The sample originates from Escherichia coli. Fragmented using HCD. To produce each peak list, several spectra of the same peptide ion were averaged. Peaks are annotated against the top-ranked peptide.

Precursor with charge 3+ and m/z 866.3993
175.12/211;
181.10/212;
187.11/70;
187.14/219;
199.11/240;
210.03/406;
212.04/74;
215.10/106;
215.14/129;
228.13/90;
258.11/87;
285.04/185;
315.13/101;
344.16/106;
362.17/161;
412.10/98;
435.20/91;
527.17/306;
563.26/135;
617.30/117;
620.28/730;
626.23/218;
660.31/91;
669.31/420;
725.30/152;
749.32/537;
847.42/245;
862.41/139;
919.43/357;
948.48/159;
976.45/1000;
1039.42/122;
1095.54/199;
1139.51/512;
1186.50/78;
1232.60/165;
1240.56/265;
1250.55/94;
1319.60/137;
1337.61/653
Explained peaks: 175.12 (y1+ +R) | 435.20 (y3+ +ME) | 563.26 (y5+ +GA) | 620.28 (y6+ +G) | 749.32 (y7+ +E) | 862.41 (y8+ +L) | 919.43 (y9+ +G) | 976.45 (y10+ +G) | 1139.51 (y11+ +Y) | 1240.56 (y12+ +T) | 1337.61 (y13+ +P) | 669.31 (y13++) | 1319.60 (y13-H2O+) | 660.31 (y13-H2O++) | 181.10 (internal-PT-H2O) | 199.11 (internal-PT) | 228.13 (internal-VQ) | 258.11 (internal-QE) | 315.13 (internal-QEG) | 344.16 (internal-PTY-H2O) | 362.17 (internal-PTY)
Shortlist:
1) (+226.08)-TLC(+57.02)VVQEGFPTYGGLEGGAMER 99%
Mods: biotinylation on the N-terminus and carbamidomethylation on C3; Protein: Tryptophanase (tnaA, P0A853); Location: 296-317; Order taken from the database: T1-F9, G18-A19, M20-E21